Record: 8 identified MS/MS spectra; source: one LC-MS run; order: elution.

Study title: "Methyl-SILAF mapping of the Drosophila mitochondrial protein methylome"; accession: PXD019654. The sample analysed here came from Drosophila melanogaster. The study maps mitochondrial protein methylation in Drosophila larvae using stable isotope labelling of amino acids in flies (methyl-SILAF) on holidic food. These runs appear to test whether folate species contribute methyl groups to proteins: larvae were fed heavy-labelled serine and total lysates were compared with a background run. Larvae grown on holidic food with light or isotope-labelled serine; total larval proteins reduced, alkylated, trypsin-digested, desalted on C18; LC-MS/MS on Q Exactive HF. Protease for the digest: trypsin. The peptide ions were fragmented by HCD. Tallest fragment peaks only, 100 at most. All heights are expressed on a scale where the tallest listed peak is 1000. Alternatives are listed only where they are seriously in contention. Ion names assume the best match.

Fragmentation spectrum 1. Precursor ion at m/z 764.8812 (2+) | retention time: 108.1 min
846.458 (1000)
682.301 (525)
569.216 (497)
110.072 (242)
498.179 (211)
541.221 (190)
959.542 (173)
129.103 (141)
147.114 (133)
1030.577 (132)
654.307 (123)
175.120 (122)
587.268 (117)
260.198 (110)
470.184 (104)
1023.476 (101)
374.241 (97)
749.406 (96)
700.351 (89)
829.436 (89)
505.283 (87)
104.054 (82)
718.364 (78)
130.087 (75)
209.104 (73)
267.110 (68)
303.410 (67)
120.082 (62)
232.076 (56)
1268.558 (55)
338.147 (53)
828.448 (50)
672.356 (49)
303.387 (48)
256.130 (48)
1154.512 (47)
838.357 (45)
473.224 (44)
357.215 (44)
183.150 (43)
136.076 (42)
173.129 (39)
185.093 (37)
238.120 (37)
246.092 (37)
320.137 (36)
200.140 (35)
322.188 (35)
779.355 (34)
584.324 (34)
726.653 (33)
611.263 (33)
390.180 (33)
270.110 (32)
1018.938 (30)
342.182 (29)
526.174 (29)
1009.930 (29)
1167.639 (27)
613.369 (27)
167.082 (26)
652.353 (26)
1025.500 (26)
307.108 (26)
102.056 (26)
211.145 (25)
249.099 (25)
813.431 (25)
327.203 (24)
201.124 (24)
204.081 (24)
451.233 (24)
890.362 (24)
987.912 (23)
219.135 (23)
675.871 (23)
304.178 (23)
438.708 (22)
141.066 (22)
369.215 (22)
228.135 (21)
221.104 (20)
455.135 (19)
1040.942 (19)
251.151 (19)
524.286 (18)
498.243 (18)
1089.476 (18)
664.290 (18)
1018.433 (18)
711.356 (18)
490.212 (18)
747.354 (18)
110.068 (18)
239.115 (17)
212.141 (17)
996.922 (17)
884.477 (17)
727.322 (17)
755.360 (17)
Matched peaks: y1 +K (147.11), y2 +L (260.20), y3 +N (374.24), y4 +M (505.28), y5 +F (652.35), y6 +P (749.41), y7 +P (846.46), y8 +L (959.54), y9 +A (1030.58), y10 +H (1167.64), y10^2 (584.32), b2 +AC(+57.02) (232.08), b4 +EH (498.18), b5 +A (569.22), b6 +L (682.30), b7 +P (779.36), b7^2 (390.18), b8^2 +P (438.71), b9 +F (1023.48), b10 +M (1154.51), b11 +N (1268.56), y1-18 (129.10), y1-17 (130.09), y3-17 (357.22), y7-17 (829.44), b6-18 (664.29), a2 (204.08), a4 (470.18), a5 (541.22), a6 (654.31), int. LP-28 (183.15), int. NL-28 (200.14), int. HA (209.10), int. LP (211.15), int. NL (228.14), int. EH-28 (239.12), int. MN (246.09), int. EH-18 (249.10), int. EH (267.11), int. EHA-18 (320.14), int. HAL (322.19), int. EHA (338.15), int. PPF (342.18), int. EHAL (451.23), int. PPFM (473.22), int. PFMN (490.21), int. PPFMN (587.27), int. PPFMNL (700.35), immonium E (102.06), immonium M (104.05), immonium H (110.07), immonium F (120.08)
Match: AC(+57.02)EHALPPFMNLK via the M+1 peak - high, 99%
Modifications: carbamidomethylation on C2; Protein match: Large ribosomal subunit protein uL29m (mRpL47, Q8T3V6); Residues whose order the peaks leave open: A1-C2

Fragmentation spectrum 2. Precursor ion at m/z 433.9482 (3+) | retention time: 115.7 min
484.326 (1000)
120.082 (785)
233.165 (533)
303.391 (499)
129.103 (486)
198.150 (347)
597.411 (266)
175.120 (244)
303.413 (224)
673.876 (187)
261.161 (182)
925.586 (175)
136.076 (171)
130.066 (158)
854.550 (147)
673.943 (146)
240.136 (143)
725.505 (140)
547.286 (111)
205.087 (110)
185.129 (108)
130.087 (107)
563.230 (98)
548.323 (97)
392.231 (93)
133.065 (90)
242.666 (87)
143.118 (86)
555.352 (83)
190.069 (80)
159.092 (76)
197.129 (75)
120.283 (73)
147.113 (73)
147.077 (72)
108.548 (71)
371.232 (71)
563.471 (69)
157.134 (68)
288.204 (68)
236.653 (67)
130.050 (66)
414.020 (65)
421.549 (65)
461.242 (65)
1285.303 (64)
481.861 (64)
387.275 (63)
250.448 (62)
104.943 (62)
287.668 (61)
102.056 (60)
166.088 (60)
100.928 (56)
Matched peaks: y1 +R (175.12), y2 +L (288.20), y3 +V (387.28), y4 +P (484.33), y4^2 (242.67), y5 +I (597.41), y6 +K (725.51), y7 +E (854.55), y8 +A (925.59), b2 +IF (261.16), a2 (233.17), int. LA-28 (157.13), int. LA (185.13), int. PV (197.13), int. EKI (371.23), int. FLAE (461.24), immonium E (102.06), immonium F (120.08)
Match: IFLAEKIPVLR via the M+1 peak - high, 99%
Modifications: none; Residues whose order the peaks leave open: I1-F2

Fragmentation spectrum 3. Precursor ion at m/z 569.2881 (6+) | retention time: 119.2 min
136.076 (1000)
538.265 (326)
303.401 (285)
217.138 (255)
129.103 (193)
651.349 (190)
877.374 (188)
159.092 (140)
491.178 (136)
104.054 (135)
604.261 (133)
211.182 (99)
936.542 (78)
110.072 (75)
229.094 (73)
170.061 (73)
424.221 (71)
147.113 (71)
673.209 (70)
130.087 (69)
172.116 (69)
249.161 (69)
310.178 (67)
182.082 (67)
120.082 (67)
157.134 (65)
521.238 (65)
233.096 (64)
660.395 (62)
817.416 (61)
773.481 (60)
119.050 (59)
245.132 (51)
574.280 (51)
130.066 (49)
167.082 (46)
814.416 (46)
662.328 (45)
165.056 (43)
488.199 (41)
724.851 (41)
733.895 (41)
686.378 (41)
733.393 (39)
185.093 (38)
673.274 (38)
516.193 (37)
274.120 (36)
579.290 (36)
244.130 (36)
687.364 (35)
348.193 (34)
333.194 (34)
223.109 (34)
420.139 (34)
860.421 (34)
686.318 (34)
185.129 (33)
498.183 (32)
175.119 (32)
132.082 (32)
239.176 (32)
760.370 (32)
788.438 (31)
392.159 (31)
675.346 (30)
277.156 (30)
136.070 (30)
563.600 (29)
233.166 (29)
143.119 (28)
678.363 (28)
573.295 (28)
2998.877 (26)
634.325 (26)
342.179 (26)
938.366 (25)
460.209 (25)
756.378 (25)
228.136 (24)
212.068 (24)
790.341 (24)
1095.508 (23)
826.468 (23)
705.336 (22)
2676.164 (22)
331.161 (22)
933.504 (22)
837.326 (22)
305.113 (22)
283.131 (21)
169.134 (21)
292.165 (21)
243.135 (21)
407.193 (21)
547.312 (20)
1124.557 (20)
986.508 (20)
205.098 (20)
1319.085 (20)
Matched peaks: y1 +K (147.11), y2 +Y (310.18), y3 +N (424.22), y4 +N (538.27), y5 +L (651.35), y6 +Y (814.42), b2 +ML (245.13), b7 (817.42), y1-18 (129.10), y1-17 (130.09), y2-18 (292.17), y3-17 (407.19), y4-17 (521.24), y5-17 (634.33), b6-18 (686.32), a2 (217.14), int. AL-28 (157.13), int. AL (185.13), int. LN (228.14), int. NN (229.09), int. EI (243.14), int. DK (244.13), int. IY-28 (249.16), int. IY (277.16), int. SDK (331.16), int. LNN (342.18), int. IYA (348.19), int. NNY (392.16), int. SDKE (460.21), immonium M (104.05), immonium H (110.07), immonium Y (136.08)
Match: MLSDKEIIYALHTHNVRPDSMGSYLNNYK via the M+1 peak - fairly high, 85%
Modifications: none; Protein match: Protein NipSnap (Nipsnap, Q9VXK0); Residues whose order the peaks leave open: M1-L2, S3-I7, I8-S23

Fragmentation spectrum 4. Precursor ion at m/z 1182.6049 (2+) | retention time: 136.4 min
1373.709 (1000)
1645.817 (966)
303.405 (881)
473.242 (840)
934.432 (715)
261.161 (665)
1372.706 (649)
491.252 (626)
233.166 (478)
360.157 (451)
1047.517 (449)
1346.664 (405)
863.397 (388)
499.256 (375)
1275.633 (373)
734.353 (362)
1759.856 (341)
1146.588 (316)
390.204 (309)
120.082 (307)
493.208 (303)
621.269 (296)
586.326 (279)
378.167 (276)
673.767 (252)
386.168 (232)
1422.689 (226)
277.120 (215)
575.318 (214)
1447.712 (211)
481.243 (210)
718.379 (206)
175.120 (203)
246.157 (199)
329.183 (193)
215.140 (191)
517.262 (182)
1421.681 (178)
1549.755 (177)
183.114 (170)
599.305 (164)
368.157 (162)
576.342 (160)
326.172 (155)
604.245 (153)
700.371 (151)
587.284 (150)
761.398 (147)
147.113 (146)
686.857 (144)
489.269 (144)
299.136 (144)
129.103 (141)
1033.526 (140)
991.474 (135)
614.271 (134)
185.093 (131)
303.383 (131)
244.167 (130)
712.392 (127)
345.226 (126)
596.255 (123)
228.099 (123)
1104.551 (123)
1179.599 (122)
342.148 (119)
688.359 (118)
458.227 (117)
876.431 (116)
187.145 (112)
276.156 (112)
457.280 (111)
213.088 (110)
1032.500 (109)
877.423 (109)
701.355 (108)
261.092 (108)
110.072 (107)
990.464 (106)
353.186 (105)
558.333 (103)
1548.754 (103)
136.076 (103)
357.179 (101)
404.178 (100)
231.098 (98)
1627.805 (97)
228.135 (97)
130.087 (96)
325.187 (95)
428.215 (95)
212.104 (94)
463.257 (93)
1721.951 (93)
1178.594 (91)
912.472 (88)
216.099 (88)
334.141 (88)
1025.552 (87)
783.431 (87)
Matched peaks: y1 +K (147.11), y4 +C(+57.02)AD (493.21), y5 +Q (621.27), y6 +I (734.35), y7 +E (863.40), y8 +A (934.43), y9 +I (1047.52), y10 +V (1146.59), y11 +E (1275.63), y12 +A (1346.66), y13 +T (1447.71), y14 +T (1548.75), y15 +P (1645.82), y16 +N (1759.86), b2 +IF (261.16), b3 +E (390.20), b4 +T (491.25), b6 +IN (718.38), y1-18 (129.10), y1-17 (130.09), y5-17 (604.25), y15-18 (1627.81), b4-18 (473.24), b5-18 (586.33), b6-18 (700.37), b6-17 (701.36), a2 (233.17), a4 (463.26), int. TI-28 (187.15), int. NP (212.10), int. ET-18 (213.09), int. TI (215.14), int. IN (228.14), int. ET (231.10), int. FE (277.12), int. INP (325.19), int. TIN (329.18), int. FET-18 (360.16), int. FET (378.17), int. ETIN (458.23), int. PTTAEV (599.31), immonium F (120.08), y14 isotope (1549.76)
Match: IFETINPTTAEVIAEIQC(+57.02)ADK via the M+1 peak - high, 99%
Modifications: carbamidomethylation on C18; Residues whose order the peaks leave open: I1-F2, C18-D20

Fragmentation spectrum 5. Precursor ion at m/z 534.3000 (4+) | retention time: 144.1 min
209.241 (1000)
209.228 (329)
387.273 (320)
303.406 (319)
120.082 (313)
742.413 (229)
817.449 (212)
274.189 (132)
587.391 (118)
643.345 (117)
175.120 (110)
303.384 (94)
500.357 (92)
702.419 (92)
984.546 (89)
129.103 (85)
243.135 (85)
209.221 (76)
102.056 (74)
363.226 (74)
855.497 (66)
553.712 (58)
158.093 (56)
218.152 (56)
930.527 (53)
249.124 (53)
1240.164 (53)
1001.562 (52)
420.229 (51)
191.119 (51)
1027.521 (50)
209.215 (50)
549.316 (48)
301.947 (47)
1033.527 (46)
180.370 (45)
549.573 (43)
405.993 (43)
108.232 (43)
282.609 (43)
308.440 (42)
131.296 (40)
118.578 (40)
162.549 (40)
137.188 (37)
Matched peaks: y1 +R (175.12), y2 +V (274.19), y3 +L (387.27), y4 +L (500.36), y5 +S (587.39), y6 +D (702.42), y7 +D (817.45), y8 +I (930.53), y9 +A (1001.56), b6 (643.35), b7 +V (742.41), b8 +I (855.50), b9 +E (984.55), y1-17 (158.09), immonium E (102.06), immonium F (120.08)
Match: KTNLDAVIEFAIDDSLLVR via the M+2 peak - high, 99%
Modifications: none; Protein match: Adenylate kinase 2 (Ak2, Q9U915); Residues whose order the peaks leave open: K1-A6

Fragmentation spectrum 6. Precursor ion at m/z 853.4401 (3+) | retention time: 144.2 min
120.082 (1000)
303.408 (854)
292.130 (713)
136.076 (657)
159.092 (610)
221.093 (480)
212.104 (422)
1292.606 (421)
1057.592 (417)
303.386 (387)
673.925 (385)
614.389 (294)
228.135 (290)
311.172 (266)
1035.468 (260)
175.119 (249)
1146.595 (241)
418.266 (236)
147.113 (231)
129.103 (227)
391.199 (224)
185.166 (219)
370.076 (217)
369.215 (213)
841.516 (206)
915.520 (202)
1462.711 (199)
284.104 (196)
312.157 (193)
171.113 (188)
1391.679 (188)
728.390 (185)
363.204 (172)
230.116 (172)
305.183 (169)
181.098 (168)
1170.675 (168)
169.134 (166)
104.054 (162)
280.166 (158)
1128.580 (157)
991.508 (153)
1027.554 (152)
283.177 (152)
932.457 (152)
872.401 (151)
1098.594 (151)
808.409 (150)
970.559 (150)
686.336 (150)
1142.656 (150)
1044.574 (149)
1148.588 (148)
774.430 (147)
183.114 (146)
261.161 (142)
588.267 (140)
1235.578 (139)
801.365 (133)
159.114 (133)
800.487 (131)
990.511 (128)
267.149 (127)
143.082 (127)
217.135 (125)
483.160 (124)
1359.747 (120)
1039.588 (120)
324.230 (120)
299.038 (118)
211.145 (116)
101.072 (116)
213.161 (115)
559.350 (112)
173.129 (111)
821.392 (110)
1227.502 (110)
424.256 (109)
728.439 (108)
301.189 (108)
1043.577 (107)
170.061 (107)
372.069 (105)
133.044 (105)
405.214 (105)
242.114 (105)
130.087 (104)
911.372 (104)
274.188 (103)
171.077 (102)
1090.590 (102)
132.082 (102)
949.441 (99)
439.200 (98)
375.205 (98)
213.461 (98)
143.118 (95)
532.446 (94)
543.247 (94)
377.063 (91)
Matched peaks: y1 +R (175.12), y5 (686.34), y6 +D (801.37), y7 +A (872.40), y8 +Y (1035.47), y10 +SI (1235.58), y11 +G (1292.61), y12 +V (1391.68), y13 +A (1462.71), b2 +YG (221.09), b3 +A (292.13), b4 +V (391.20), a4 (363.20), int. GAV (228.14), int. PTVA (369.22), immonium F (120.08), immonium Y (136.08), immonium W (159.09)
Match: YGAVIFFPTVAVGSIYADWSHTR via the M+1 peak - high, 99%
Modifications: none; Protein match: Uncharacterized protein, isoform A (Dmel\CG45089, X2JCX4); Residues whose order the peaks leave open: Y1-G2, I5-V10, S14-I15, W19-T22

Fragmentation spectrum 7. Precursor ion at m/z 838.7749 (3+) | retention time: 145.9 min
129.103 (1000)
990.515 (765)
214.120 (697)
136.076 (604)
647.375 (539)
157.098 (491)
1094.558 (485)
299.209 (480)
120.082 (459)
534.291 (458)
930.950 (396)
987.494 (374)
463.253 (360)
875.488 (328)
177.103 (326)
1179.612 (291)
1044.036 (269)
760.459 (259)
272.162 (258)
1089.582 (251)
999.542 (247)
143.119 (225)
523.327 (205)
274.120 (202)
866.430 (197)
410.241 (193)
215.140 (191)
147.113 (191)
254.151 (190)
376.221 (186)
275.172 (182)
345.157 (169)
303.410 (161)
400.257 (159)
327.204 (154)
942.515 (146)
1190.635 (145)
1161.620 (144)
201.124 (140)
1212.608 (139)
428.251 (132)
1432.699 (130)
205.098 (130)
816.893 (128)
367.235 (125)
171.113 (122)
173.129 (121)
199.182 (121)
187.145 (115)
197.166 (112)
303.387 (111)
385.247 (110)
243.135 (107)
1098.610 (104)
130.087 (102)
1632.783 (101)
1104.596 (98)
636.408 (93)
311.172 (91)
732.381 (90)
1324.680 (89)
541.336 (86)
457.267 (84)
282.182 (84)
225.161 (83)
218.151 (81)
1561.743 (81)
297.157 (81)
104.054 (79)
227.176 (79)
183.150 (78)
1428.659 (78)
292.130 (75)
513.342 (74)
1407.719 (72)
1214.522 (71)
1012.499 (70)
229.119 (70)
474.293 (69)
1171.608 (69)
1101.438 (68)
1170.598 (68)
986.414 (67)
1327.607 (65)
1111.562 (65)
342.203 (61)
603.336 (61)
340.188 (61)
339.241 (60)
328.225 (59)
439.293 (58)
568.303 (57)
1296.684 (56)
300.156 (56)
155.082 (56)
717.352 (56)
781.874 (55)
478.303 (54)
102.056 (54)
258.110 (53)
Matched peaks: y1 +K (147.11), y2 +A (218.15), y3 +G (275.17), y4 +T (376.22), y5 +S (463.25), y6 +A (534.29), y7 +I (647.38), y8 +I (760.46), y9 +D (875.49), y10 +D (990.52), y11 +V (1089.58), y12 +T (1190.64), y15 +E(+21.98)GY (1561.74), y16 +A (1632.78), y16^2 (816.89), y17^2 +V (866.43), y18^2 +E (930.95), y19^2 +I (987.49), y20^2 +L (1044.04), y21^2 +T (1094.56), y23^2 +GL (1179.61), b2 +GV (157.10), b3 +G (214.12), b4 +L (327.20), b5 +T (428.25), b6 +L (541.34), b11 (1104.60), b12 +G (1161.62), b13 +Y (1324.68), y1-17 (130.09), y2-17 (201.12), y23-18^2 (1170.60), b5-18 (410.24), b6-18 (523.33), b7-18 (636.41), b14-18 (1407.72), a2 (129.10), a4 (299.21), a5 (400.26), a6 (513.34), a13 (1296.68), int. GL-28 (143.12), int. GL (171.11), int. LT-28 (187.15), int. LI-28 (199.18), int. LT (215.14), int. LI (227.18), int. EV (229.12), int. IE (243.14), int. GLT-18 (254.15), int. GLT (272.16), int. EVA (300.16), int. LTL (328.23), int. IEV (342.20), int. GLTL (385.25), int. TLIE (457.27), immonium E (102.06), immonium Y (136.08)
Match: GVGLTLIEVAEGYTVDDIIASTGAK and a sodium ion in place of a proton (+21.982 Da), position not fixed by the fragments - fairly high, 90%

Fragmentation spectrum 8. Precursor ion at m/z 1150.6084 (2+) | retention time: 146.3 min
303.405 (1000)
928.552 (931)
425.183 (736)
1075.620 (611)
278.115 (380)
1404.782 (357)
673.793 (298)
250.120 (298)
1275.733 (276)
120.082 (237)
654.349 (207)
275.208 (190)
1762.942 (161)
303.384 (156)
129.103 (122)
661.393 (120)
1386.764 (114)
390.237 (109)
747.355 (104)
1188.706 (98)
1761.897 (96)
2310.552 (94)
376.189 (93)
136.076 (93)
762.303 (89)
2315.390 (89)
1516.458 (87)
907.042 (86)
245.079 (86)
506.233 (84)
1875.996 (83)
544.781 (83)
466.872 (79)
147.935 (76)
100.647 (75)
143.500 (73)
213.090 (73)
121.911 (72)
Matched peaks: y2 +KK (275.21), y3 +D (390.24), y6 +SLA (661.39), y9 +PGL (928.55), y10 +F (1075.62), y11 +I (1188.71), y12 +S (1275.73), y13 +E (1404.78), b2 +NY (278.12), b3 +F (425.18), y1-18 (129.10), y13-18 (1386.76), a2 (250.12), int. DE (245.08), int. FID (376.19), immonium F (120.08), immonium Y (136.08)
Match: NYFIDEIESIFPGLSLADKK via the M+1 peak - high, 99%
Modifications: none; Protein match: MICOS complex subunit Mic60 (Mitofilin, P91928); Residues whose order the peaks leave open: N1-Y2, I4-I7, P12-L14, S15-A17